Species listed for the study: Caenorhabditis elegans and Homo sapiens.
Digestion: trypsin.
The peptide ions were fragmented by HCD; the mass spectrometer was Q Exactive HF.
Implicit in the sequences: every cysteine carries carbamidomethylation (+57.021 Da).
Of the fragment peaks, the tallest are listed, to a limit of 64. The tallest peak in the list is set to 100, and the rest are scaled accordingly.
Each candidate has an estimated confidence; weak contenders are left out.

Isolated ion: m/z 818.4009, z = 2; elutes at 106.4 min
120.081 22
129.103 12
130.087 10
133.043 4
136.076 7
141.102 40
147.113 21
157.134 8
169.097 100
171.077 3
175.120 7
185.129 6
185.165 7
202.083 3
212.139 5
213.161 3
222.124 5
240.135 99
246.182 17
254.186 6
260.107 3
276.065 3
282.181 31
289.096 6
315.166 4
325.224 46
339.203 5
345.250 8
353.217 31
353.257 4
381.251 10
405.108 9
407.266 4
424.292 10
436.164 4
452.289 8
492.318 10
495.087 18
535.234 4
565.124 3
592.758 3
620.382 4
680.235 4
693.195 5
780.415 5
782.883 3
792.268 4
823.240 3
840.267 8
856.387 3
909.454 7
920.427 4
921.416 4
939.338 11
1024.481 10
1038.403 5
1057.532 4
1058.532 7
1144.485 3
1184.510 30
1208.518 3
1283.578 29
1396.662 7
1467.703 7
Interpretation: APAIVCDECQFVVK 0.99
Modifications: only the fixed ones
Calculated monoisotopic mass: 1634.7796 Da
Error: +4.6 ppm
Explained intensity: 84%
From protein: Saposin B-type domain-containing protein (spp-10, Q18276)
Protein's organism: Caenorhabditis elegans
Neutral mass: 1634.787 Da
Cleavage: one end was not made by the enzyme
Residues the ladder does not order: none
Interpreted peaks:
m/z 120.081: immonium F
m/z 129.103: y_1-H2O
m/z 130.087: y_1-NH3
m/z 133.043: immonium C(cam)
m/z 141.102: a_2
m/z 147.113: y_1
m/z 157.134: int AI-CO
m/z 169.097: b_2
m/z 185.129: int AI
m/z 185.165: int IV-CO
m/z 212.139: a_3
m/z 213.161: int IV
m/z 222.124: b_3-H2O
m/z 240.135: b_3
m/z 246.182: y_2
m/z 260.107: int VC
m/z 276.065: int CD
m/z 282.181: int PAI
m/z 289.096: int CQ
m/z 325.224: a_4
m/z 345.250: y_3
m/z 353.217: b_4
m/z 381.251: int PAIV
m/z 405.108: int CDE
m/z 424.292: a_5
m/z 436.164: int CQF
m/z 452.289: b_5
m/z 492.318: y_4
m/z 535.234: int CQFV
m/z 592.758: y_9++
m/z 620.382: y_5
m/z 780.415: y_6
m/z 782.883: y_13++
m/z 856.387: b_8
m/z 909.454: y_7
m/z 1024.481: y_8
m/z 1144.485: b_10
m/z 1184.510: y_9
m/z 1283.578: y_10
m/z 1396.662: y_11
m/z 1467.703: y_12